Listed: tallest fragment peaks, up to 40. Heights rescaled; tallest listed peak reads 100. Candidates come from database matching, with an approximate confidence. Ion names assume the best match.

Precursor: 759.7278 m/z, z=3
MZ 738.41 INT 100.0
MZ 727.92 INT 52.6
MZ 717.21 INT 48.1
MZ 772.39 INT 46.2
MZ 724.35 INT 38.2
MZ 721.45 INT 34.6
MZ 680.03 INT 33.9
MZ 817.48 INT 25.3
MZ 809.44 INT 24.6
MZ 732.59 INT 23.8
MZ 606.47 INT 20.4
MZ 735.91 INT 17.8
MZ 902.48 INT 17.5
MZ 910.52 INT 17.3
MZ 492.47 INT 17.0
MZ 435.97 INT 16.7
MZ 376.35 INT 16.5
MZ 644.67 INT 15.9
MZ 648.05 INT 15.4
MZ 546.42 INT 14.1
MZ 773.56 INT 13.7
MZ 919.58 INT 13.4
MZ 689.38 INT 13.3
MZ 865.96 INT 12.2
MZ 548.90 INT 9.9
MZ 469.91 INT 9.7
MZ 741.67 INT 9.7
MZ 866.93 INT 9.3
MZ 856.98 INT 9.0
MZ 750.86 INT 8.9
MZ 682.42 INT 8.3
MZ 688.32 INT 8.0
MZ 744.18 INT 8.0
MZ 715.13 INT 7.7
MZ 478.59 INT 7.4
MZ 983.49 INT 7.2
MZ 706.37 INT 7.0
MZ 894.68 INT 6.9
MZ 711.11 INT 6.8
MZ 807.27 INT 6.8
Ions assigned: 772.39 -> y(5), 606.47 -> b(9) 2+, 492.47 -> b(7) 2+, 435.97 -> b(6) 2+, 376.35 -> y(1), 648.05 -> y(9) 2+, 546.42 -> y(3), 773.56 -> y(5) 13C, 548.90 -> b(8) 2+, 688.32 -> b(10) 2+, 983.49 -> b(7)
Rank 1: (tmt)-AAVM(ox)HDILDM(diox)MPEGIK(tmt)
Confidence in the match: low, 45%
Competing matches: (tmt)-AAVM(ox)HDILDMM(diox)PEGIK(tmt), low, 40%; something else, very low, 15%
The site of the modification is ambiguous.
From protein: Pre-mRNA-processing-splicing factor 8 (PRPF8, Q6P2Q9)
Residues: 687-702
Measured neutral mass: 2276.162 Da

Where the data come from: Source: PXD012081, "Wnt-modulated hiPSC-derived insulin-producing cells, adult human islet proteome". Taxon: Homo sapiens. Conditions of this sample: run type: fraction series; material: hiPSC-derived pancreatic endocrine cells and adult pancreatic islets (mixed in TMT pool); extract: basic pH reversed-phase peptide fraction. The digest was prepared with trypsin. Fragmentation by CID; spectra measured on Orbitrap Fusion. The fragment scans are low resolution (about ±0.5 m/z).